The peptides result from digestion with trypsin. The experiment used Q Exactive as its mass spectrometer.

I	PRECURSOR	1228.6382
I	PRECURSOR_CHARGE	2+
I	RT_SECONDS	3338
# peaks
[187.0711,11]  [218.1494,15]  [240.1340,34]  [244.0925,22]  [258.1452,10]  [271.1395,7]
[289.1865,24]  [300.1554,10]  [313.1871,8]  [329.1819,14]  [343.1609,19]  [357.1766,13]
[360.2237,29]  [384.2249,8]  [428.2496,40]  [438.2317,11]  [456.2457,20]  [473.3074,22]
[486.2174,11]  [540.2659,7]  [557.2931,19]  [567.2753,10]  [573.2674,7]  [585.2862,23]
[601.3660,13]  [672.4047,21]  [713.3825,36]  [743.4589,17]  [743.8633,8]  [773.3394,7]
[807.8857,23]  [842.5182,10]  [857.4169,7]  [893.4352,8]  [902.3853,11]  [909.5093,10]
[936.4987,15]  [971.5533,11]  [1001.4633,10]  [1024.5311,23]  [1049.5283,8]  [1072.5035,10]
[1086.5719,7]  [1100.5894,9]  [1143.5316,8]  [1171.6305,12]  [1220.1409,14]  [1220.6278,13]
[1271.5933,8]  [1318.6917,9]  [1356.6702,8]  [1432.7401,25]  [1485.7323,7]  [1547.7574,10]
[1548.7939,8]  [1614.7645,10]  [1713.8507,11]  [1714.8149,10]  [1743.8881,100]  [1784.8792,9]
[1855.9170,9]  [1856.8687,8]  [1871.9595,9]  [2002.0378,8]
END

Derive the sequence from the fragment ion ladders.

In neutral form, the 2+ precursor at m/z 1228.6382 has a mass of 2455.262 Da.

Beginning at water plus a proton (19.018), read the y ions from the C-terminus:
y2 218.1494: +199.1316 = possibly A + K
y3 289.1865: +71.0371 = A
y4 360.2237: +71.0372 = A
y5 473.3074: +113.0837 = L/I
y6 601.3660: +128.0586 = Q
y7 672.4047: +71.0387 = A
y9 842.5182: +170.1135 = possibly A + V, or G + L/I
y10 971.5533: +129.0351 = E
y11 1100.5894: +129.0361 = E
y12 1171.6305: +71.0411 = A
y13 1318.6917: +147.0612 = F
y14 1432.7401: +114.0484 = N
y15 1547.7574: +115.0173 = D
y17 1743.8881: +196.1307 = possibly P + V
Gap from the last y ion to MH+: 712.38 = an open gap

b series, read from the N-terminus, starting from a proton (1.007):
b(n) 343.1609: +342.1536 = an open gap
b(n) 456.2457: +113.0848 = L/I
b(n) 585.2862: +129.0405 = E
b(n) 713.3825: +128.0963 = K
b(n) 909.5093: +196.1268 = possibly P + V
b(n) 1024.5311: +115.0218 = D
b(n) 1356.6702: +332.1391 = an open gap
b(n) 1485.7323: +129.0621 = E
b(n) 1614.7645: +129.0322 = E
b(n) 1713.8507: +99.0862 = V
b(n) 1784.8792: +71.0285 = A
b(n) 1855.9170: +71.0378 = A

Sequence with mass gaps: {342.1536}LEK{196.1268}DNFAEEVAAQLAA{199.1316}. L stands for leucine or isoleucine, which have the same mass.

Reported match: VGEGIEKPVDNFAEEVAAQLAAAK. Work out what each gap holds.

VGEG accounts for the 342.1536 gap (calc. 342.154).
PV accounts for the 196.1268 gap (calc. 196.121).
AK accounts for the 199.1316 gap (calc. 199.132).
The peptide's calculated mass is 2455.259 Da.

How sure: 99%
Assignments:
187.0711: internal GE
218.1494: y(2)
244.0925: internal GEG
258.1452: a(3)
271.1395: internal AAQ
289.1865: y(3)
300.1554: internal EGI
313.1871: internal AQL
343.1609: b(4)
357.1766: internal GEGI
360.2237: y(4)
384.2249: internal AAQL
428.2496: a(5)
438.2317: b(5)-H2O
456.2457: b(5)
473.3074: y(5)
557.2931: a(6)
567.2753: b(6)-H2O
573.2674: internal PVDNF
585.2862: b(6)
601.3660: y(6)
672.4047: y(7)
713.3825: b(7)
807.8857: b(15)++
842.5182: y(9)
857.4169: b(16)++
909.5093: b(9)
936.4987: y(18)++
971.5533: y(10)
1024.5311: b(10)
1100.5894: y(11)
1171.6305: y(12)
1318.6917: y(13)
1356.6702: b(13)
1432.7401: y(14)
1485.7323: b(14)
1547.7574: y(15)
1614.7645: b(15)
1713.8507: b(16)
1743.8881: y(17)
1784.8792: b(17)
1855.9170: b(18)